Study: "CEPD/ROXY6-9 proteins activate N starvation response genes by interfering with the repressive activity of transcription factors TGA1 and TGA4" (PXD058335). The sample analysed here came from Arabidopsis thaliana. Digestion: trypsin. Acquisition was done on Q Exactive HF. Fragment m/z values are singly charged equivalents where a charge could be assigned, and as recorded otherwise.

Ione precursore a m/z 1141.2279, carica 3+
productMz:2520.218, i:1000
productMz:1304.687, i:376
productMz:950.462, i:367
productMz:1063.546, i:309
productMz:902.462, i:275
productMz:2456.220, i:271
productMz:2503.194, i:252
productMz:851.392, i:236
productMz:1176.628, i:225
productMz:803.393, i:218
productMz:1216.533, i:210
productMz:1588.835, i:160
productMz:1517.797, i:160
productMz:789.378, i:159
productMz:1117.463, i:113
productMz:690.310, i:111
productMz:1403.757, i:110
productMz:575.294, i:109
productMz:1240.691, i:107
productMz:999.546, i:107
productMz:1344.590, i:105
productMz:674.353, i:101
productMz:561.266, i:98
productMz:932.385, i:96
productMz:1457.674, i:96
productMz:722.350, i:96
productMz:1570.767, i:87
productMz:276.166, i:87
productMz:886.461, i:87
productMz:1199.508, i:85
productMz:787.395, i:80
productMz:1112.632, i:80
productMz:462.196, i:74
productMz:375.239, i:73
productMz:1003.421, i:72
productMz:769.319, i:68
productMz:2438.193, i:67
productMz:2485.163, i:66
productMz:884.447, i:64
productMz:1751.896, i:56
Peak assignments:
y2+ 276.17
y3+ 375.24
internal ADQF 462.20
b6+ 674.35
y6+ 722.35
y7-CH4SO+ 787.40
b7+ 803.39
y7+ 851.39
b8-H2O+ 884.45
y8-CH4SO+ 886.46
b8+ 902.46
y8+ 950.46
y9-CH4SO+ 999.55
y9+ 1063.55
y10-CH4SO+ 1112.63
y10+ 1176.63
y11-CH4SO+ 1240.69
y11+ 1304.69
y12+ 1403.76
y13+ 1517.80
y14+ 1588.84
y15+ 1751.90
y23-CH4SO+ 2456.22
y23-NH3+ 2503.19
y23+ 2520.22
Matches:
1. IADQFVEVPGGTNNNNYANVQLIVEM[Oxidation]AEVTR | 99%
Mods: oxidation on M26
Theoretical neutral mass: 3420.6620 Da
Error: -0.0 ppm
Share of listed intensity explained: 76%
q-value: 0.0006
Measured neutral mass: 3420.662 Da
Order not fixed by the main ion series: I1-V6, P9-N16, M26-E28, T30-R31